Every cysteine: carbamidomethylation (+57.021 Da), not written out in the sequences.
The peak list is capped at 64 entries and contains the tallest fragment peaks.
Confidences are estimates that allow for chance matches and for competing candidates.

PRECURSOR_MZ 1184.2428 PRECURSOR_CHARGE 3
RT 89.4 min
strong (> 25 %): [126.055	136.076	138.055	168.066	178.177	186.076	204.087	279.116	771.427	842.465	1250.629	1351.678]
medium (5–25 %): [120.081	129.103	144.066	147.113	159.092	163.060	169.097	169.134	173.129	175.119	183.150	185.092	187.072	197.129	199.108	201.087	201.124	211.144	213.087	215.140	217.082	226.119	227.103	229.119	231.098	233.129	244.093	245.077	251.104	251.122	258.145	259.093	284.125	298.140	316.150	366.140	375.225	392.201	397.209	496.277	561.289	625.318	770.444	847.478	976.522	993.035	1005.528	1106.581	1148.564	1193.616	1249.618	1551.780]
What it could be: {"M[Oxidation]FIIDKVDGDVCSLNEFSITGSTYAPEGEVLK": "probable"}
Modified residues: oxidation on M1
Calculated mass: 3549.6895 Da
Error: +4.8 ppm
Intensity explained: 28%
Backbone bonds with an ion: 9 of 31
Source protein: Sarcoplasmic/endoplasmic reticulum calcium ATPase 1 (Atp2a1, Q8R429)
Neutral mass: 3549.707 Da
Fragment matches: 120.081: Imm-F, 129.103: y1-H2O+, 136.076: Imm-Y, 147.113: y1+, 284.125: int PEG, 298.140: int APE, 625.318: b11++, 771.427: y7+, 842.465: y8+, 1005.528: y9+, 1106.581: y10+, 1193.616: y11+, 1249.618: b11+, 1250.629: y12+, 1351.678: y13+

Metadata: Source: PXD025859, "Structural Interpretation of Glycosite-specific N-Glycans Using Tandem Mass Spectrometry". Experimental condition: organism: Mus musculus; material: brain; treatment: sialidase. The digest was prepared with trypsin. The measurements used Orbitrap Fusion Lumos as the mass spectrometer and HCD for fragmentation.